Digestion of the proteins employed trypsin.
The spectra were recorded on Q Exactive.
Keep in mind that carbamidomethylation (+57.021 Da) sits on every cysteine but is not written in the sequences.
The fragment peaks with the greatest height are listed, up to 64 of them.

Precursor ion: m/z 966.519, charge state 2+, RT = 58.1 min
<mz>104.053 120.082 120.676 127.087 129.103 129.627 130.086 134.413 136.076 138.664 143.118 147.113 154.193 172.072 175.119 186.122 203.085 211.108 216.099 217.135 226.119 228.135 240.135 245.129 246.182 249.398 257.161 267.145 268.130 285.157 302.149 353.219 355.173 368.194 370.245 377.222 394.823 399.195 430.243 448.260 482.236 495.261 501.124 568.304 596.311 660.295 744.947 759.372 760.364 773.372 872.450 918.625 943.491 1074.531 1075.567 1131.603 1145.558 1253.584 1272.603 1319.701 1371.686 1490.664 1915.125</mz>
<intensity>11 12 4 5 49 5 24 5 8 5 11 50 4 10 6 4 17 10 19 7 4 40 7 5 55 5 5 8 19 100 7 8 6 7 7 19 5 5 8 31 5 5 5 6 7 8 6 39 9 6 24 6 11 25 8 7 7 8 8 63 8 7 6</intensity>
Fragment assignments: M immonium at 104.053, F immonium at 120.082, y1-H2O at 129.103, y1-NH3 at 130.086, y1 at 147.113, internal NG at 172.072, internal GK at 186.122, internal AM at 203.085, b2-NH3 at 211.108, internal NT at 216.099, internal PF-CO at 217.135, b2 at 228.135, internal PF at 245.129, y2 at 246.182, a3 at 257.161, b3-H2O at 267.145, b3-NH3 at 268.130, b3 at 285.157, internal PFG at 302.149, y3 at 377.222, internal PFGK at 430.243, y4 at 448.260, b5-NH3 at 495.261, b6-NH3 at 596.311, internal PFGKDD at 660.295, y8-H2O at 872.450, y10 at 1075.567, b12 at 1272.603, y12 at 1319.701, b13 at 1371.686
Peptide: INGLNTPFGKDDVIAMVK
Probability correct: 0.99
Chemical formula: C86H142N22O26S
Monoisotopic mass: 1931.0186 Da
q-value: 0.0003
Precursor neutral mass: 1931.023 Da
Stretches of unproven order: I1-N2, L4-T6, P7-F8, G9-D12